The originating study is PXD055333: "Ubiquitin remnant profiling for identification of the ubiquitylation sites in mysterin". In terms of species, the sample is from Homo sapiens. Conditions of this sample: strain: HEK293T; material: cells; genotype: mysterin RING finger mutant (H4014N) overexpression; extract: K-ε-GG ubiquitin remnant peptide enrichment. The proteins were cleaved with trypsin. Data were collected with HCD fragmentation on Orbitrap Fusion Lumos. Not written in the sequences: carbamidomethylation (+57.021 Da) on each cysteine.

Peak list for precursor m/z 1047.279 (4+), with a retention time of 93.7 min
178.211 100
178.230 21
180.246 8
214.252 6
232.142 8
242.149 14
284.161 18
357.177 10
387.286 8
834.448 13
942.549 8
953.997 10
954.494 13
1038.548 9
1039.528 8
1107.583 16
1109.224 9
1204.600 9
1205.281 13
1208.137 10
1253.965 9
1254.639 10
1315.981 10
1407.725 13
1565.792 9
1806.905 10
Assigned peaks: 232.14 [y2] | 242.15 [b2] | 357.18 [b3] | 834.45 [y7] | 1038.55 [y20^2] | 1107.58 [y10] | 1204.60 [y34^3] | 1806.91 [y17]
Candidates, best first:
* LQDAFSSIGQSCHLDLPQIAVVGGQSAGK[GG]SSVLENFVGR | uncertain, 60%
Observed mass: 4185.087 Da